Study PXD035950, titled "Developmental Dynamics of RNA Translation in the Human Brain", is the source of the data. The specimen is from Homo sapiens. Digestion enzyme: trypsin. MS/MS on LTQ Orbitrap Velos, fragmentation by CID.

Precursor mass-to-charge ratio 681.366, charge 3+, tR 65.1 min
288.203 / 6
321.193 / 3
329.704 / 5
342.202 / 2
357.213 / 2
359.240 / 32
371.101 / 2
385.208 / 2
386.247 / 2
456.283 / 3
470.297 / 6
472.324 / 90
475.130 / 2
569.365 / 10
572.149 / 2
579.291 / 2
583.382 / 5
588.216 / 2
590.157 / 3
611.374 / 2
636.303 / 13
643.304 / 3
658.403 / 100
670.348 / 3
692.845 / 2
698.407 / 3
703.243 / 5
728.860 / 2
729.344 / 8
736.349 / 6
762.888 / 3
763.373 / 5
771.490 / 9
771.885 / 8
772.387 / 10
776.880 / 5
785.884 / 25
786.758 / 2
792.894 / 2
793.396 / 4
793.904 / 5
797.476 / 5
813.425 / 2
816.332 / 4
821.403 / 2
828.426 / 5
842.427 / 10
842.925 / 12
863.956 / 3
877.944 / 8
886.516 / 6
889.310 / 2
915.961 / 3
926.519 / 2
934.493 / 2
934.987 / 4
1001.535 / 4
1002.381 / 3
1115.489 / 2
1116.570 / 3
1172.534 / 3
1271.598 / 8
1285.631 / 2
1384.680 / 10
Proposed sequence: VKEVLLDEDDDLWIALR - 0.99
PTMs: none
Elemental formula: C92H148N22O30
Cleavages seen: 13 of 16
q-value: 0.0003
From protein: Syntaxin-binding protein 1 (STXBP1, P61764)
Taxon: Homo sapiens
Precursor neutral mass: 2041.076 Da
Order not fixed by the main ion series: V1-E3, L6-D7
Interpreted peaks:
288.203: y(2)
359.240: y(3)
472.324: y(4)
658.403: y(5)
329.704: y(5)^2
771.490: y(6)
386.247: y(6)^2
886.516: y(7)
1001.535: y(8)
1116.570: y(9)
793.904: y(13)^2
357.213: b(3)
456.283: b(4)
569.365: b(5)
797.476: b(7)
926.519: b(8)
1271.598: b(11)
636.303: b(11)^2
1384.680: b(12)
692.845: b(12)^2
785.884: b(13)^2
842.427: b(14)^2
877.944: b(15)^2
934.493: b(16)^2
321.193: y(5)-NH3^2
776.880: b(13)-H2O^2
342.202: int EVL
470.297: int KEVL
475.130: int DEDD
842.925: b(14)^2 iso1
934.987: b(16)^2 iso1